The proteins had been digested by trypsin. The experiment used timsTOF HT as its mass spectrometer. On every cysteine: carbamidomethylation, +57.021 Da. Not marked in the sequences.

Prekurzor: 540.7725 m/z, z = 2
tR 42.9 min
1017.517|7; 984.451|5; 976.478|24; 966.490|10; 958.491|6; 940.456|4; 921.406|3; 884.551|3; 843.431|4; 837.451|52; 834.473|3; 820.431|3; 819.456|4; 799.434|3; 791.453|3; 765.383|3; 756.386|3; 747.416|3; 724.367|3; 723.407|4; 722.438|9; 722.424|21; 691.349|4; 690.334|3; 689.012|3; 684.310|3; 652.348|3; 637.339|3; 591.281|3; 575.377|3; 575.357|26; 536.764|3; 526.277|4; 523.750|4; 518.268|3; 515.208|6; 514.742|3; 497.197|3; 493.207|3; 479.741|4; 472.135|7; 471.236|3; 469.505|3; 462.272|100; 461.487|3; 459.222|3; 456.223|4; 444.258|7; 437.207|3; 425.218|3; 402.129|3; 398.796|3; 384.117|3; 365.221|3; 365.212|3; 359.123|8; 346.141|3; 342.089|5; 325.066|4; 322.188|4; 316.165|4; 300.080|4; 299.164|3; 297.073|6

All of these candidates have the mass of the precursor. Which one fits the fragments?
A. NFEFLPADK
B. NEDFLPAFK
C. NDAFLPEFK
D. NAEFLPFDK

Pick B, NEDFLPAFK.

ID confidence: near certain, 99%
Fragment annotation: 365.221 is y3+; 462.272 is y4+; 575.357 is y5+; 722.424 is y6+; 837.451 is y7+; 966.490 is y8+; 359.123 is b3+; 819.456 is y7-H2O+; 820.431 is y7-NH3+; 342.089 is b3-NH3+; 316.165 is int(PAF)